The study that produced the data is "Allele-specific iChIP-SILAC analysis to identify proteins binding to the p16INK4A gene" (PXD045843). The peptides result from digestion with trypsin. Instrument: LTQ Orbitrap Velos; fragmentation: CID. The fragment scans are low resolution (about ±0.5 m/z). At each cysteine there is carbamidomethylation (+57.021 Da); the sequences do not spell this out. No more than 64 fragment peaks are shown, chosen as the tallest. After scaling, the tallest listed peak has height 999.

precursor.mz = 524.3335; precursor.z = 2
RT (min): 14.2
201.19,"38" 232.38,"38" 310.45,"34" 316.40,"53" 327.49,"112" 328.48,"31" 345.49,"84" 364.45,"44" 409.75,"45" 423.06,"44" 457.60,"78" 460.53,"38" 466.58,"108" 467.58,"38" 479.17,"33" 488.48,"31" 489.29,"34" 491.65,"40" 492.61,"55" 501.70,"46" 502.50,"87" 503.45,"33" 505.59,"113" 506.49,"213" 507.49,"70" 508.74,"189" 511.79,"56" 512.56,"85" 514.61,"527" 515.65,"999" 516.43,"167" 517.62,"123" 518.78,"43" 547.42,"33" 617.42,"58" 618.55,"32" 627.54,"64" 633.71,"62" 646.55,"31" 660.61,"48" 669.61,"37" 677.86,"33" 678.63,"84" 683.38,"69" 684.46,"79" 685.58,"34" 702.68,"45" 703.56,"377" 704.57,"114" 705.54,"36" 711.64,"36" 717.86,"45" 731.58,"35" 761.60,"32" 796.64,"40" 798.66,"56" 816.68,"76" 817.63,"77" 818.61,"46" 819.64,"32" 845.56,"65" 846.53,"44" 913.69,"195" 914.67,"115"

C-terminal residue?
The residue is lysine (K).

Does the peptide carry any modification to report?
Yes, it is modified: a heavy SILAC label on K1 and a heavy SILAC label on K9.

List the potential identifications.
1) K[Label:13C(6)]PIPLENPK[Label:13C(6)] (probable)

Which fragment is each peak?
precursor-H2O 2+ at 515.65 | y6 at 703.56 | y8 at 913.69 | y8 isotope at 914.67 | y6 isotope at 704.57 | b3-H2O at 327.49 | b3 at 345.49 | b6 at 684.46 | y7 at 816.68 | y3 at 364.45

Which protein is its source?
Nucleolar complex protein 3 homolog (NOC3L, Q8WTT2), residues 60 to 68.